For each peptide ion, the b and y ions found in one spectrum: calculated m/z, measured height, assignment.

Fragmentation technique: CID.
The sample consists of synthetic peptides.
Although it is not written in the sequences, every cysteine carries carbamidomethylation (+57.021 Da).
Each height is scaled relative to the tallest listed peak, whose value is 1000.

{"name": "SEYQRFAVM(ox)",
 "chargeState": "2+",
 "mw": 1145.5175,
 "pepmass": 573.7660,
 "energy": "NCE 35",
 "peak_list": [[166.053, 156, "y_1+"], [217.082, 88, "b_2+"], [265.122, 434, "y_2+"], [320.168, 1, "y_5++"], [332.656, 1, "b_5++"], [336.159, 54, "y_3+"], [380.145, 51, "b_3+"], [384.197, 2, "y_6++"], [406.190, 3, "b_6++"], [441.709, 26, "b_7++"], [465.729, 550, "y_7++"], [483.227, 124, "y_4+"], [491.243, 111, "b_8++"], [508.204, 48, "b_4+"], [530.250, 14, "y_8++"], [639.328, 189, "y_5+"], [664.305, 150, "b_5+"], [767.387, 140, "y_6+"], [811.373, 137, "b_6+"], [882.410, 767, "b_7+"], [930.450, 222, "y_7+"], [981.479, 1000, "b_8+"], [1059.493, 1, "y_8+"]]}

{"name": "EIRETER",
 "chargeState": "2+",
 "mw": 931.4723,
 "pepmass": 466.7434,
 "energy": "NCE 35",
 "peak_list": [[175.119, 126, "y_1+"], [243.134, 69, "b_2+"], [264.642, 7, "b_4++"], [304.162, 19, "y_2+"], [315.166, 8, "b_5++"], [379.688, 10, "b_6++"], [399.235, 38, "b_3+"], [402.222, 1000, "y_6++"], [405.209, 87, "y_3+"], [528.278, 42, "b_4+"], [534.252, 70, "y_4+"], [629.325, 32, "b_5+"], [690.353, 57, "y_5+"], [758.368, 142, "b_6+"], [803.437, 9, "y_6+"]]}

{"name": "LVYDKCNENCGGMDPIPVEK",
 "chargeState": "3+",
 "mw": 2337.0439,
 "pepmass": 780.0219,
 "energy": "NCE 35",
 "peak_list": [[276.155, 96, "y_2+"], [293.184, 17, "y_5++"], [310.176, 8, "b_5++"], [375.224, 43, "y_3+"], [376.223, 50, "b_3+"], [390.191, 26, "b_6++"], [399.224, 34, "y_7++"], [447.213, 6, "b_7++"], [472.277, 1000, "y_4+"], [491.250, 77, "b_4+"], [493.255, 15, "y_9++"], [511.734, 27, "b_8++"], [568.756, 85, "b_9++"], [585.361, 48, "y_5+"], [601.781, 156, "y_11++"], [619.345, 77, "b_5+"], [648.771, 348, "b_10++"], [658.802, 133, "y_12++"], [677.282, 126, "b_11++"], [682.413, 917, "y_6+"], [705.792, 190, "b_12++"], [723.324, 211, "y_13++"], [771.313, 489, "b_13++"], [779.376, 7, "b_6+"], [797.440, 560, "y_7+"], [828.826, 791, "b_14++"], [860.360, 105, "y_15++"], [877.353, 48, "b_15++"], [893.419, 59, "b_7+"], [924.408, 237, "y_16++"], [928.481, 232, "y_8+"], [933.895, 900, "b_16++"], [981.921, 137, "y_17++"], [982.421, 244, "b_17++"], [985.502, 224, "y_9+"], [1022.461, 206, "b_8+"], [1031.955, 109, "b_18++"], [1042.524, 491, "y_10+"], [1136.504, 105, "b_9+"], [1202.554, 85, "y_11+"], [1296.535, 39, "b_10+"], [1316.597, 31, "y_12+"], [1353.556, 9, "b_11+"], [1410.578, 17, "b_12+"], [1445.640, 29, "y_13+"], [1541.618, 15, "b_13+"], [1656.645, 10, "b_14+"], [1866.782, 4, "b_16+"]]}

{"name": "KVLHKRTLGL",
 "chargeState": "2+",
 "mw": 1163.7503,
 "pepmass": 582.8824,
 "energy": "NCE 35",
 "peak_list": [[189.123, 4, "y_2+"], [228.171, 22, "b_2+"], [280.182, 4, "y_5++"], [302.207, 3, "y_3+"], [303.708, 3, "b_5++"], [341.255, 91, "b_3+"], [344.229, 26, "y_6++"], [381.758, 35, "b_6++"], [403.255, 57, "y_4+"], [412.759, 344, "y_7++"], [432.282, 24, "b_7++"], [469.301, 1000, "y_8++"], [478.314, 326, "b_4+"], [488.824, 712, "b_8++"], [517.335, 512, "b_9++"], [518.835, 657, "y_9++"], [559.356, 439, "y_5+"], [606.409, 170, "b_5+"], [687.451, 653, "y_6+"], [762.510, 37, "b_6+"], [824.510, 751, "y_7+"], [863.557, 43, "b_7+"], [937.594, 507, "y_8+"], [976.641, 16, "b_8+"], [1033.663, 7, "b_9+"], [1036.663, 101, "y_9+"]]}

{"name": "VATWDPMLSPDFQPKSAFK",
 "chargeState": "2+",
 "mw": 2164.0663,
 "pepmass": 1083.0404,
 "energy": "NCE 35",
 "peak_list": [[365.218, 11, "y_3+"], [452.250, 32, "y_4+"], [458.240, 10, "b_4+"], [534.280, 5, "y_9++"], [573.267, 165, "b_5+"], [580.345, 9, "y_5+"], [582.806, 16, "y_10++"], [626.322, 15, "y_11++"], [670.320, 12, "b_6+"], [677.398, 263, "y_6+"], [682.864, 25, "y_12++"], [748.384, 20, "y_13++"], [796.911, 806, "y_14++"], [801.360, 74, "b_7+"], [805.457, 32, "y_7+"], [854.424, 103, "y_15++"], [857.419, 6, "b_15++"], [900.935, 19, "b_16++"], [914.444, 193, "b_8+"], [936.453, 34, "b_17++"], [947.464, 64, "y_16++"], [952.525, 322, "y_8+"], [997.988, 225, "y_17++"], [1001.476, 160, "b_9+"], [1009.988, 41, "b_18++"], [1033.506, 40, "y_18++"], [1067.552, 64, "y_9+"], [1164.605, 660, "y_10+"], [1213.556, 89, "b_11+"], [1251.637, 635, "y_11+"], [1360.624, 41, "b_12+"], [1364.721, 145, "y_12+"], [1488.683, 124, "b_13+"], [1495.761, 38, "y_13+"], [1585.736, 4, "b_14+"], [1592.814, 1000, "y_14+"], [1707.841, 94, "y_15+"], [1713.830, 13, "b_15+"], [1800.863, 25, "b_16+"], [1871.900, 38, "b_17+"]]}

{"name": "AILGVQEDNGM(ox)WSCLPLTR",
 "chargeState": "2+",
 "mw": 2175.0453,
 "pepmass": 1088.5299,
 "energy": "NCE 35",
 "peak_list": [[355.234, 19, "b_4+"], [389.251, 19, "y_3+"], [454.302, 55, "b_5+"], [486.303, 1000, "y_4+"], [582.361, 42, "b_6+"], [590.286, 2, "y_9++"], [599.388, 219, "y_5+"], [711.404, 63, "b_7+"], [733.332, 5, "y_12++"], [759.418, 255, "y_6+"], [826.430, 64, "b_8+"], [846.450, 545, "y_7+"], [861.882, 100, "y_14++"], [911.417, 40, "y_15++"], [939.927, 229, "y_16++"], [940.473, 229, "b_9+"], [996.469, 531, "y_17++"], [997.495, 151, "b_10+"], [1032.530, 319, "y_8+"], [1053.011, 27, "y_18++"], [1144.530, 104, "b_11+"], [1179.565, 75, "y_9+"], [1236.586, 212, "y_10+"], [1330.610, 143, "b_12+"], [1350.629, 175, "y_11+"], [1417.642, 72, "b_13+"], [1465.656, 189, "y_12+"], [1577.672, 106, "b_14+"], [1594.699, 162, "y_13+"], [1690.756, 365, "b_15+"], [1722.757, 147, "y_14+"], [1787.809, 10, "b_16+"], [1821.826, 10, "y_15+"], [1878.847, 16, "y_16+"], [1900.893, 30, "b_17+"], [1991.931, 3, "y_17+"]]}